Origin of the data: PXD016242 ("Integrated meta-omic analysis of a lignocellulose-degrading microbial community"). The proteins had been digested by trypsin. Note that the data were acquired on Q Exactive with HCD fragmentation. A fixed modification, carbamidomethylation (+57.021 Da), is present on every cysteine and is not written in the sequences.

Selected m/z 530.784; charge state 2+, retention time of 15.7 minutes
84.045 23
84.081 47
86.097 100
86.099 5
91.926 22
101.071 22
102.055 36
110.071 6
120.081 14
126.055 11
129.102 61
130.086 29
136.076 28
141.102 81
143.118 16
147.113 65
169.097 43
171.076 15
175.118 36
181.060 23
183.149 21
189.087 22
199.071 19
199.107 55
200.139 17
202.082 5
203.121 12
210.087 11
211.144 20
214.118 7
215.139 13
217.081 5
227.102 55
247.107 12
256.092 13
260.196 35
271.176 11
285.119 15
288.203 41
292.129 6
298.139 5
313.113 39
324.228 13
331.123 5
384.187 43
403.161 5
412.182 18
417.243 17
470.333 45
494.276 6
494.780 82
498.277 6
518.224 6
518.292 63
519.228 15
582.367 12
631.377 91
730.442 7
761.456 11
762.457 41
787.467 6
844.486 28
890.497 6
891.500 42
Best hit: ESGGVITELR
Match confidence: 99%
Formula: C44H77N13O17
Explained intensity: 35%
Bond coverage: 8 of 9
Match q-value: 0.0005
Measured neutral mass: 1059.553 Da
Interpreted peaks: 86.097 [immonium L/I] | 631.377 [y5] | 518.292 [y4] | 288.203 [y2] | 313.113 [b4-18] | 175.118 [y1] | 102.055 [a1] | 844.486 [y8] | 84.045 [immonium E-18] | 189.087 [a2] | 199.071 [b2-18] | 412.182 [b5-18] | 417.243 [y3] | 256.092 [b3-18] | 271.176 [y2-17] | 730.442 [y6] | 214.118 [internal GGV] | 787.467 [y7] | 217.081 [b2] | 331.123 [b4] | 202.082 [internal SGG]